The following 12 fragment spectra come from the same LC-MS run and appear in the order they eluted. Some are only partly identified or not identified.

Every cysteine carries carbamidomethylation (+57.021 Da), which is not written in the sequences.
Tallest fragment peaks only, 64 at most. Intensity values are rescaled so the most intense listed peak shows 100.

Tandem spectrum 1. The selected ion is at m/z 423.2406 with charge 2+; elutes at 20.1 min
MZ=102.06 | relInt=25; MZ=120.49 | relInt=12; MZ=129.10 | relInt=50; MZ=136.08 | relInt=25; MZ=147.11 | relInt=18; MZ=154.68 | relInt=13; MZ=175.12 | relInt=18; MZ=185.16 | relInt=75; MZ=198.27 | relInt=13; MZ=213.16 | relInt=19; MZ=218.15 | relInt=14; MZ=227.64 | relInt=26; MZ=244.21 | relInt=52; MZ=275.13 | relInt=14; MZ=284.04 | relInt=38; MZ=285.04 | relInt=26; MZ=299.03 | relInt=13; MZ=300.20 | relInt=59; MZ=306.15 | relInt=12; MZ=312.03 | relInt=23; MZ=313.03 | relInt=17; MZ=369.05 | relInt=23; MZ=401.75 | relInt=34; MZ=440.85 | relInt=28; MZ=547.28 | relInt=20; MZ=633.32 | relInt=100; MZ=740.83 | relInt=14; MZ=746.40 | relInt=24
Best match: VLSQAEAK (0.75)
Neutral mass: 844.467 Da
Labelled peaks:
633.32	y6
185.16	a2
129.10	y1-18
102.06	imm. E
746.40	y7
213.16	b2
147.11	y1
218.15	y2

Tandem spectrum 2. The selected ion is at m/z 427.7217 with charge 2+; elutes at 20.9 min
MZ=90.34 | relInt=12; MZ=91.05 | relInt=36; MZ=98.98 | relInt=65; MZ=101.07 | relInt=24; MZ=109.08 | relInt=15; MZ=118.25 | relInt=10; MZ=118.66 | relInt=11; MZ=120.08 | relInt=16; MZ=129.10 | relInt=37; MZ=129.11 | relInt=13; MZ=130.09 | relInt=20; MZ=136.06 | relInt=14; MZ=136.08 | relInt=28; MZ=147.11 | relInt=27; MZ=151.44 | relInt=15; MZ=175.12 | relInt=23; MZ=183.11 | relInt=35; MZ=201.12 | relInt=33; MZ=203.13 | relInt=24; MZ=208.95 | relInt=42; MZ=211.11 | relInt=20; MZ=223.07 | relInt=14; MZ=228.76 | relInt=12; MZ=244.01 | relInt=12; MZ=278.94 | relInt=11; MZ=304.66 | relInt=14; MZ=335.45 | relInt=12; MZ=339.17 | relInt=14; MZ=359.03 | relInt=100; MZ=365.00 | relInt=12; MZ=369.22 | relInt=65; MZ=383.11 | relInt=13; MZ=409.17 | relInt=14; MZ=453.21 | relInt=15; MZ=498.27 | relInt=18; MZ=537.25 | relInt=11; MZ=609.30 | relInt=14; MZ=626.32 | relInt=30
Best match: EVQEPPR (0.90)
Modified residues: none | Precursor mass error: -0.6 ppm | Protein's organism: Entamoeba histolytica | Neutral mass: 853.429 Da | Stretches of unproven order: E1-V2
Labelled peaks:
369.22	y3
201.12	a2
626.32	y5
101.07	imm. Q
175.12	y1
211.11	b2-18
498.27	y4
339.17	b3-18
609.30	y5-17
304.66	y5-18^2+
129.11	imm. R

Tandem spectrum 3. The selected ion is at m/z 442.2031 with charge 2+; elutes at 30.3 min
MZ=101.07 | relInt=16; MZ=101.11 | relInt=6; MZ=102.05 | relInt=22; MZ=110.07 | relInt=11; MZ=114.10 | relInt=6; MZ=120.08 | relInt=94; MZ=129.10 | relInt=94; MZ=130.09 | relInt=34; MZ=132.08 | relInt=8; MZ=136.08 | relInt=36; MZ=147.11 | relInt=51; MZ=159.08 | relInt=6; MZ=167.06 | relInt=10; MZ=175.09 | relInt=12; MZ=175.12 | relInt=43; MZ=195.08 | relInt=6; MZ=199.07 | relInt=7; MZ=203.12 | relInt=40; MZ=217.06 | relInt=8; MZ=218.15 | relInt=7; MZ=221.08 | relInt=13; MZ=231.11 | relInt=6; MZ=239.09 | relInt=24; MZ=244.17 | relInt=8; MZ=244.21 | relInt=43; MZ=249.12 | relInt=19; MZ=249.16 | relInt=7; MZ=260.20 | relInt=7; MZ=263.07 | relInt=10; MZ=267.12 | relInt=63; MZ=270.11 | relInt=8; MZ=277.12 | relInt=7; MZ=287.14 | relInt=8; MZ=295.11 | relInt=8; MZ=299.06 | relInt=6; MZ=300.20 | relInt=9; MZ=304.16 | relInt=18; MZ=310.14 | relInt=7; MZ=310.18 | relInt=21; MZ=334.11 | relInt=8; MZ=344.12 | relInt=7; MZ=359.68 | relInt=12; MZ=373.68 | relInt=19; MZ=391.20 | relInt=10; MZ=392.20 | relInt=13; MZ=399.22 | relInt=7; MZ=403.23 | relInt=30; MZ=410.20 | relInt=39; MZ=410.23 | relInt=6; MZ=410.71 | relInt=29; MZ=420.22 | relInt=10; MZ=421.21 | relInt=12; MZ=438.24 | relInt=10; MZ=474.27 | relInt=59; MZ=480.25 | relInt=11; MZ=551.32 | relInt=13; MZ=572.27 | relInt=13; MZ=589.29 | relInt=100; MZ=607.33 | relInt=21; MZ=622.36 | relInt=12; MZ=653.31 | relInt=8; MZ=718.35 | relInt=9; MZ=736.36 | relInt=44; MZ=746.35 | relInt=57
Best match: M[+15.9949]FGIEDR (0.30)
Neutral mass: 882.392 Da
Labelled peaks:
589.29	y5
120.08	imm. F
267.12	a2
736.36	y6
175.12	y1
410.20	parent-64^2+
102.05	imm. E
572.27	y5-17
359.68	y6-18^2+
718.35	y6-18
295.11	b2
231.11	b2-64
Likely also present: M[+15.9949]DAIQYK (2+), giving y1 147.11, b2 263.07, y2 310.18, b3 334.11, y3 438.24, y4 551.32, y5 622.36

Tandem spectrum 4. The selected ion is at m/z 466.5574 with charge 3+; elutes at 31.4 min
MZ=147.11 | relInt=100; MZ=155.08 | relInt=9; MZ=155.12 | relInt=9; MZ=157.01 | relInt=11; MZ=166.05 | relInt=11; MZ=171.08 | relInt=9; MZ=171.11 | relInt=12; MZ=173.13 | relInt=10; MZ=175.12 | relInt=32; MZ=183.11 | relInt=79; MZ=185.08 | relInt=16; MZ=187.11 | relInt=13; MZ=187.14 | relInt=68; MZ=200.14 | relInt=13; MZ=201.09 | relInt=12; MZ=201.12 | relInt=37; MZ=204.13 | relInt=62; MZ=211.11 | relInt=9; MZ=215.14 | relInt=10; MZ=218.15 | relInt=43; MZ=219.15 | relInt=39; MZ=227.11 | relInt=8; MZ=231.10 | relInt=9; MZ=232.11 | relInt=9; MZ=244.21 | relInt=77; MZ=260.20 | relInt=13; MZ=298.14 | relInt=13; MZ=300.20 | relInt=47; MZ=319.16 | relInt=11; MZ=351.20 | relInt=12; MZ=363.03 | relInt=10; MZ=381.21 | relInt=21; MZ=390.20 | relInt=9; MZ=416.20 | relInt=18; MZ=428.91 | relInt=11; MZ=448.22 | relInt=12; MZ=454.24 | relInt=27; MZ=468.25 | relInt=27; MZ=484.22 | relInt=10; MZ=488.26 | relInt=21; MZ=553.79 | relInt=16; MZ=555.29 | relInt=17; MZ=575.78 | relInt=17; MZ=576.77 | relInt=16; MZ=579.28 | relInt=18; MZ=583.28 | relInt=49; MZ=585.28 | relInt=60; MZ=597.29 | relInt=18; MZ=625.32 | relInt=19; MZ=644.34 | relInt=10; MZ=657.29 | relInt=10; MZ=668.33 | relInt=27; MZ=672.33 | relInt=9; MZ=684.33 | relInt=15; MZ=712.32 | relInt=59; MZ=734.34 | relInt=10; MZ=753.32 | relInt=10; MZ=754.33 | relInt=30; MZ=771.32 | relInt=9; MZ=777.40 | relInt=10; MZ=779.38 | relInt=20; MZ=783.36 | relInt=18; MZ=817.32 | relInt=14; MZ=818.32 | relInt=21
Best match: EVSREEAESYAK (0.99)
Modified residues: none | Precursor mass error: +2.4 ppm | Protein's organism: Entamoeba histolytica | Neutral mass: 1396.650 Da | Stretches of unproven order: E1-V2, S3-E6
Labelled peaks:
147.11	y1
585.28	y10^2+
712.32	b6-18
583.28	b5-18
218.15	y2
201.12	a2
454.24	b4-18
668.33	y6
468.25	y4
381.21	y3
783.36	b7-18
579.28	y5-18
597.29	y5
200.14	y2-18
298.14	b3-18
211.11	b2-18

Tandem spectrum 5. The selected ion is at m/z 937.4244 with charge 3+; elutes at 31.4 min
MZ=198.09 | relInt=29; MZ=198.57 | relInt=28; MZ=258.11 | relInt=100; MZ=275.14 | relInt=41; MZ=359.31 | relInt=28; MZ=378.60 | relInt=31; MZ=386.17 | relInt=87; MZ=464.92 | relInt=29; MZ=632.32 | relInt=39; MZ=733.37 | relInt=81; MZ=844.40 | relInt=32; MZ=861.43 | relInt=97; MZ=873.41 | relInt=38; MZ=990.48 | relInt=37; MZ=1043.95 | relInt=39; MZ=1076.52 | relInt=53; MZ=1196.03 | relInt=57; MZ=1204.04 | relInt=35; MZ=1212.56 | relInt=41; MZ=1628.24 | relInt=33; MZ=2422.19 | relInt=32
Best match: AGEQPQIHEENTNNGNSQQTEEQVK isolated at M+1 (0.90)
Modified residues: none | Neutral mass: 2809.251 Da (M+1 peak) | Stretches of unproven order: A1-E3, P5-H8, E10-N16, S17-Q19, E21-K25
Labelled peaks:
258.11	b3
861.43	b8
386.17	b4
733.37	y6
1076.52	y9
1212.56	y21^2+
632.32	y5
990.48	b9
1204.04	y21-17^2+
844.40	b8-17

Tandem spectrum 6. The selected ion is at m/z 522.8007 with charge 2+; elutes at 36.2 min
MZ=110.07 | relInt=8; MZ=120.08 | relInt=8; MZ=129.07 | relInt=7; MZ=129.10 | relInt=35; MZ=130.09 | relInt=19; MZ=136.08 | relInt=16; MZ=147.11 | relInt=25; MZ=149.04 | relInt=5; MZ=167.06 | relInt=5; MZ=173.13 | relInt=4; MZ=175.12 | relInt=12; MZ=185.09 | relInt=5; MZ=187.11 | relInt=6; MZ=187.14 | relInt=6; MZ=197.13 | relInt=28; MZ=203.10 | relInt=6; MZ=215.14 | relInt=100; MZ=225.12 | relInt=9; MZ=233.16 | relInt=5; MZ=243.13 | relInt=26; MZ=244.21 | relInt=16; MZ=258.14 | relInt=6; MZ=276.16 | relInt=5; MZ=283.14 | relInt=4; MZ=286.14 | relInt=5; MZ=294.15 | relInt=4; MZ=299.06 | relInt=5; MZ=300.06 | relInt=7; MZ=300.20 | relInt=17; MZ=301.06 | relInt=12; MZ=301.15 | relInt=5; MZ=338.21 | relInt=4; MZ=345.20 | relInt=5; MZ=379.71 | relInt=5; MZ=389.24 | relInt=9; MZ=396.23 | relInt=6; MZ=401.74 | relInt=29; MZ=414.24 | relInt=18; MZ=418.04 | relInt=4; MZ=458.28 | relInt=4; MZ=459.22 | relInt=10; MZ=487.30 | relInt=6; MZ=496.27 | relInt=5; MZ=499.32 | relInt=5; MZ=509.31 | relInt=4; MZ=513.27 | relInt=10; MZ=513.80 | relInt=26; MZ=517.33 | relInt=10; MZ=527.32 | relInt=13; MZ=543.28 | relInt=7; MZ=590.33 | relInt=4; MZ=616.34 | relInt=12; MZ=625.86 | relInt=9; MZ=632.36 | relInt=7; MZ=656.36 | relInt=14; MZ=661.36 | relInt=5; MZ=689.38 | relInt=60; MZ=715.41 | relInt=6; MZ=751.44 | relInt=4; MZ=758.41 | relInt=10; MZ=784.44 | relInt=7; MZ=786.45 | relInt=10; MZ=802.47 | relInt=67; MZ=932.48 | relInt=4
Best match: EILGDKIEK (0.99)
Modified residues: none | Precursor mass error: +0.5 ppm | Neutral mass: 1043.587 Da | Stretches of unproven order: none
Labelled peaks:
215.14	a2
802.47	y7
689.38	y6
129.10	y1-18
401.74	y7^2+
243.13	b2
513.80	parent-18^2+
147.11	y1
130.09	y1-17
414.24	internal LGDK
656.36	b6
517.33	y4
389.24	y3
225.12	b2-18
632.36	y5
258.14	y2-18
345.20	y6^2+
276.16	y2
286.14	internal LGD
499.32	y4-18
301.15	internal GDK
751.44	b7-18
458.28	y8^2+
338.21	b3-18

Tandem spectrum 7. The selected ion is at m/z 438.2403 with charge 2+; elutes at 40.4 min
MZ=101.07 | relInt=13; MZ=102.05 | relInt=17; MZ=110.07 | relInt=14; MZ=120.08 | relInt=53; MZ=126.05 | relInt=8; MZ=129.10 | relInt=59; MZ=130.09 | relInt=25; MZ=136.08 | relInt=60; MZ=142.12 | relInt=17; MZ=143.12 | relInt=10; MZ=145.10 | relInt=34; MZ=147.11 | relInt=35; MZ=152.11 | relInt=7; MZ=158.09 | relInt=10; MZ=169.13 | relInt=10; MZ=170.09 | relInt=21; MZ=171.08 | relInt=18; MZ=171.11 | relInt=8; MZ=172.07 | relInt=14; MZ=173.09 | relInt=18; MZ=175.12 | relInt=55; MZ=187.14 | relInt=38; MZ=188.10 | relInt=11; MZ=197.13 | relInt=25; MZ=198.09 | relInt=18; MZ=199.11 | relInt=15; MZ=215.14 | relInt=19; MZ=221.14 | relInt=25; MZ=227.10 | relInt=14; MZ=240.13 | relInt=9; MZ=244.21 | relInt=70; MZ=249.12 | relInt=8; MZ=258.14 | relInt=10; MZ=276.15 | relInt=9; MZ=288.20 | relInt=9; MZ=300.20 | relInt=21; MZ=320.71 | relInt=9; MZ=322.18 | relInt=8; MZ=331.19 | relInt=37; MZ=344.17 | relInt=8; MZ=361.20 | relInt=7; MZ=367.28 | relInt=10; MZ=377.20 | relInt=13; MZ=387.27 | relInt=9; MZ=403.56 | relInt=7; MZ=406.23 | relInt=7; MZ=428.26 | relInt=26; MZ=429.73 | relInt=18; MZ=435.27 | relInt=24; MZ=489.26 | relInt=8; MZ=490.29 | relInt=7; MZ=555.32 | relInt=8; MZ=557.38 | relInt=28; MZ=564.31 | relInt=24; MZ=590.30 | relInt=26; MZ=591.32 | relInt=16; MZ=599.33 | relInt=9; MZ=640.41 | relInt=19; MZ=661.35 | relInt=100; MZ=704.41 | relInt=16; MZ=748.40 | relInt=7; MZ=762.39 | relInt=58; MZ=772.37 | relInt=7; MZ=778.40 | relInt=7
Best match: LTATQWR (0.98)
Modified residues: none | Precursor mass error: -0.1 ppm | Protein's organism: Entamoeba histolytica | Neutral mass: 874.466 Da | Stretches of unproven order: none
Labelled peaks:
661.35	y5
762.39	y6
175.12	y1
187.14	a2
590.30	y4
197.13	b2-18
215.14	b2
429.73	parent-17^2+
101.07	imm. Q
158.09	y1-17
489.26	y3
344.17	y2-17
361.20	y2

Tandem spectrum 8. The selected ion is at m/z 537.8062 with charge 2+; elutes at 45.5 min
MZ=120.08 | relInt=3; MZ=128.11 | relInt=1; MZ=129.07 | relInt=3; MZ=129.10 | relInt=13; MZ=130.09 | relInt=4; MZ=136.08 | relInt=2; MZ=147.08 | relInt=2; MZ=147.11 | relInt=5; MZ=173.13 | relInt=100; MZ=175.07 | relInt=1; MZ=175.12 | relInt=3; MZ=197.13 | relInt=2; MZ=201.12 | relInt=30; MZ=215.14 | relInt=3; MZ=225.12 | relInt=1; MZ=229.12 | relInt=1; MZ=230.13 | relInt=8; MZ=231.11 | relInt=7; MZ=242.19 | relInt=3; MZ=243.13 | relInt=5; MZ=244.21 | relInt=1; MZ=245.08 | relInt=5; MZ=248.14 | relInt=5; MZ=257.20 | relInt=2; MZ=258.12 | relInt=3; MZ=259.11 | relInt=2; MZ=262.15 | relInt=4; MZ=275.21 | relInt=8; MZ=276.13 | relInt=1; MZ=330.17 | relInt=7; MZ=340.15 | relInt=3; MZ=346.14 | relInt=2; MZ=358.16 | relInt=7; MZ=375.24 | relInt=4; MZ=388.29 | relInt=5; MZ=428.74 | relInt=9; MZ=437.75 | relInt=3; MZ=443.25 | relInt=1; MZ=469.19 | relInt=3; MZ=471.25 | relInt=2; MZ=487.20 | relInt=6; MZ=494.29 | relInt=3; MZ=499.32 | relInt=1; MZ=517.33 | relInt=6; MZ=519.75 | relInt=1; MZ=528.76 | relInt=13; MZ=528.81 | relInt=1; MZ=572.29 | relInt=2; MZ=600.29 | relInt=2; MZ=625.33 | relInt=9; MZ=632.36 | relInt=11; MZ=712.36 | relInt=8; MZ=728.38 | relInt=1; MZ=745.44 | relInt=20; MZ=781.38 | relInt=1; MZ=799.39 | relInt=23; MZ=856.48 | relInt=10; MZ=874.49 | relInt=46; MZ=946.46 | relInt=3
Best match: TVEILDSVAK (0.60)
Neutral mass: 1073.598 Da
Labelled peaks:
173.13	a2
874.49	y8
201.12	b2
745.44	y7
129.10	y1-18
632.36	y6
856.48	y8-18
428.74	y8-18^2+
330.17	b3
147.11	y1
243.13	internal EI
130.09	y1-17
215.14	internal EI-28
437.75	y8^2+
471.25	internal EILD
443.25	b4
229.12	internal VE
225.12	internal EI-18

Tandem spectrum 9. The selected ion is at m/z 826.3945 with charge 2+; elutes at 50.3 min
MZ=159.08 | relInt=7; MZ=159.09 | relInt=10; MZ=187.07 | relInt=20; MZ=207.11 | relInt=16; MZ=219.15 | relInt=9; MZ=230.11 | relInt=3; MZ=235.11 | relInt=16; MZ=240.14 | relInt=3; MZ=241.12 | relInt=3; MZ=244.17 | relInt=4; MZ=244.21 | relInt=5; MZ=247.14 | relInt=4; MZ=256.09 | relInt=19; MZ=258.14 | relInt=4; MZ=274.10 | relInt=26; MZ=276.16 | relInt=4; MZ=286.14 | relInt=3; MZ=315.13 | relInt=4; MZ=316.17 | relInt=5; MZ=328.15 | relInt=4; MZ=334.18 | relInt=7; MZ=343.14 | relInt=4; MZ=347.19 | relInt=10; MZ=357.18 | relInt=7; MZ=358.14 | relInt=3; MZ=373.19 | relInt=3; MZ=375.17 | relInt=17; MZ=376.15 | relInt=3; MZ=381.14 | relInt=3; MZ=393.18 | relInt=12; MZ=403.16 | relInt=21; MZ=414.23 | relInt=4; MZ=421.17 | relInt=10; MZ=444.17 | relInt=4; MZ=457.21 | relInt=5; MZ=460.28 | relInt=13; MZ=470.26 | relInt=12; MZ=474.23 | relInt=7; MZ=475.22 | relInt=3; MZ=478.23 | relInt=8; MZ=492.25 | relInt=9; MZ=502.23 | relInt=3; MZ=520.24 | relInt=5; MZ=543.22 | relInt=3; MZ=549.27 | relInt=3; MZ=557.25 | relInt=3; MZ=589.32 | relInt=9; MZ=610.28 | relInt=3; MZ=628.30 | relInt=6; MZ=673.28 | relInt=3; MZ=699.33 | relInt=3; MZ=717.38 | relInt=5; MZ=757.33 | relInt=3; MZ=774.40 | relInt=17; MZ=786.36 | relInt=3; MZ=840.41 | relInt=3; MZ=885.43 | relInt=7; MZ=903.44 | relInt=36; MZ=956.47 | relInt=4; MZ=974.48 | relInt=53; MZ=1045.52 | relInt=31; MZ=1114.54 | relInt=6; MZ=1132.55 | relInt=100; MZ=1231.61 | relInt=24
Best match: no confident match
Neutral mass: 1650.774 Da

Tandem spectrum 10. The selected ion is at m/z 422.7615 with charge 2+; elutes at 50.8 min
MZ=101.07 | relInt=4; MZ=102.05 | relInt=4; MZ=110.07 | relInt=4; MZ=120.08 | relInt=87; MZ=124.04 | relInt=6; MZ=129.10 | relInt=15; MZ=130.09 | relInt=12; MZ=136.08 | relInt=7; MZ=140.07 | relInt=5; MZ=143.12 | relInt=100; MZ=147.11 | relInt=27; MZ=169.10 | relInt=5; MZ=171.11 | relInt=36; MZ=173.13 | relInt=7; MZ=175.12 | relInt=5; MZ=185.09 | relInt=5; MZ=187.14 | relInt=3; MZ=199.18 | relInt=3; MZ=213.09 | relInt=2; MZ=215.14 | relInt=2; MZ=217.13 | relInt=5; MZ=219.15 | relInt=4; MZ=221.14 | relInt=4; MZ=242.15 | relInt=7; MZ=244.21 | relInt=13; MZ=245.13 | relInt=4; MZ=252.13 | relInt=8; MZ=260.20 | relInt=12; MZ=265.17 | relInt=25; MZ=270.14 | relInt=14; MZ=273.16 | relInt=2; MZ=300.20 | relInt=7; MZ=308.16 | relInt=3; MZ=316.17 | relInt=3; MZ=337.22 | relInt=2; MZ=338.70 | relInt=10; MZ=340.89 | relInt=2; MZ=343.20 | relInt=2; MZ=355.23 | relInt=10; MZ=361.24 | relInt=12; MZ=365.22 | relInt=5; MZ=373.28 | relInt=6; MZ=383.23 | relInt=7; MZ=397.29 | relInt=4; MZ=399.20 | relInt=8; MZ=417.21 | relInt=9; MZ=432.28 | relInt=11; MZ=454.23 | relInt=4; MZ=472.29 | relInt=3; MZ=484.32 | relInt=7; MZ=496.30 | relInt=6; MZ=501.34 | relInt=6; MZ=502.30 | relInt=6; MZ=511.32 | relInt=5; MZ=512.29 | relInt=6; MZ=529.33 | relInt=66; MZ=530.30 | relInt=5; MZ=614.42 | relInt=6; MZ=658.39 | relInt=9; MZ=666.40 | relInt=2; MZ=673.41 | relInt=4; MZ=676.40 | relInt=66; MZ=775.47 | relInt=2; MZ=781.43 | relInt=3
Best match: ETLQLIK (0.90)
Modified residues: none | Precursor mass error: +2.2 ppm | Neutral mass: 843.508 Da | Stretches of unproven order: E1-T2
Labelled peaks:
147.11	y1
129.10	y1-18
260.20	y2
130.09	y1-17
484.32	y4-17
501.34	y4
614.42	y5
373.28	y3
102.05	a1
101.07	imm. Q
454.23	b4-18
213.09	b2-18
Likely also present: AVFPATIK (2+), giving b2 171.11, y3 361.24, y4 432.28, y5 529.33, y6 676.40, y7 775.47

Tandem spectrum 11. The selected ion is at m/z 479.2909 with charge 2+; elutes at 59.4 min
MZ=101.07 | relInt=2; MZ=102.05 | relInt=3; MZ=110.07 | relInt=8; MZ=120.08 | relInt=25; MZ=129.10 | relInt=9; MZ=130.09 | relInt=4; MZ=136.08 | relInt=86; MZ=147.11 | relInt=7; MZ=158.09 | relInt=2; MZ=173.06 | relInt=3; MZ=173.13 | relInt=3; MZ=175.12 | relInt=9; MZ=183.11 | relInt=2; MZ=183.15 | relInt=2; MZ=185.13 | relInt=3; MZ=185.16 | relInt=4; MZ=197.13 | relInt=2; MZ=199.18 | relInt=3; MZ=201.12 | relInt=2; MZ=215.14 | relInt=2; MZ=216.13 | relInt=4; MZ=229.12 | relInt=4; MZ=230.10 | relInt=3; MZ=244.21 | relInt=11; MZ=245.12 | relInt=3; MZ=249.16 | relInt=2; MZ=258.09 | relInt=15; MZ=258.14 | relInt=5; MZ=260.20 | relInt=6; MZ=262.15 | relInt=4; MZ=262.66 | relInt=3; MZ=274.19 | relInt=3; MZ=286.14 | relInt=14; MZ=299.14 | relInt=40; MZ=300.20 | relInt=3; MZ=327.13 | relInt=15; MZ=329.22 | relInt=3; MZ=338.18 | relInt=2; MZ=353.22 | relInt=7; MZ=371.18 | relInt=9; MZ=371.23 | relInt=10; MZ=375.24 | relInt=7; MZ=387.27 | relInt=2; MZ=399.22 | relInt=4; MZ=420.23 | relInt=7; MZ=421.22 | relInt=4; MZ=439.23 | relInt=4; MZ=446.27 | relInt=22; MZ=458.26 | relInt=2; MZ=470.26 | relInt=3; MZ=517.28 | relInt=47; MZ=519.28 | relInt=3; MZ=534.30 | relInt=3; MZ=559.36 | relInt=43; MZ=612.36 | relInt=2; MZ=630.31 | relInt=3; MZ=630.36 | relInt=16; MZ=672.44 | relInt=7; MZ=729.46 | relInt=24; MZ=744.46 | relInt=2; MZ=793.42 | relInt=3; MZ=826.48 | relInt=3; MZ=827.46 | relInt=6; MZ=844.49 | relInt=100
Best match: ITINEIVR (0.90)
Modified residues: none | Precursor mass error: +1.8 ppm | Neutral mass: 956.567 Da | Stretches of unproven order: I3-E5
Labelled peaks:
844.49	y7
175.12	y1
827.46	y7-17
102.05	imm. E
826.48	y7-18
470.26	internal INEI
274.19	y2
197.13	b2-18
387.27	y3
215.14	b2
158.09	y1-17

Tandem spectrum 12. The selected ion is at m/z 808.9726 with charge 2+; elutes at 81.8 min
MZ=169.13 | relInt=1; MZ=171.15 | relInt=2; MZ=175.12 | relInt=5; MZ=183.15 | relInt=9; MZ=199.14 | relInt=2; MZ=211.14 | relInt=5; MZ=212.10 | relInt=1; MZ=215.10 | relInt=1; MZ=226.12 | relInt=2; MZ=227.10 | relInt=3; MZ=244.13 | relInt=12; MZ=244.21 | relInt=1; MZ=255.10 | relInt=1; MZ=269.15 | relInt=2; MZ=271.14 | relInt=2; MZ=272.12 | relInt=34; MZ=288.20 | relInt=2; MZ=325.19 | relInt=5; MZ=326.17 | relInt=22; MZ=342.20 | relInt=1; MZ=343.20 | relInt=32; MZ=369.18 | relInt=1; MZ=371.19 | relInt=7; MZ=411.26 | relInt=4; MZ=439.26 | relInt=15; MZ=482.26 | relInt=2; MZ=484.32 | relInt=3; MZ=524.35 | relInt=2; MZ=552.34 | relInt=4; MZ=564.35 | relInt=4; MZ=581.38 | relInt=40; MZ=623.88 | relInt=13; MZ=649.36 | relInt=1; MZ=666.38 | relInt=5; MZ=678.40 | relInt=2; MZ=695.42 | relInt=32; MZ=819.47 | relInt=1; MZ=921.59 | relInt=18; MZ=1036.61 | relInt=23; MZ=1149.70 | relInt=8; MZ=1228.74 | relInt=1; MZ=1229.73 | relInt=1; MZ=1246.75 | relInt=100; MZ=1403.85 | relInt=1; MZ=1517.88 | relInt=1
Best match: none found
Neutral mass: 1615.931 Da

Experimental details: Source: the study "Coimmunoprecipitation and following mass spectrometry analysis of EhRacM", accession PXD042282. Biological source: Entamoeba histolytica HM-1:IMSS. Sample conditions: strain: HM-1:IMSS; material: trophozoites; genotype: HA-EhRacM overexpression; treatment: DSP crosslinking; medium: BIS medium; extract: anti-HA co-immunoprecipitation eluate. The enzyme used for digestion was trypsin. Instrument used: Orbitrap Fusion Lumos.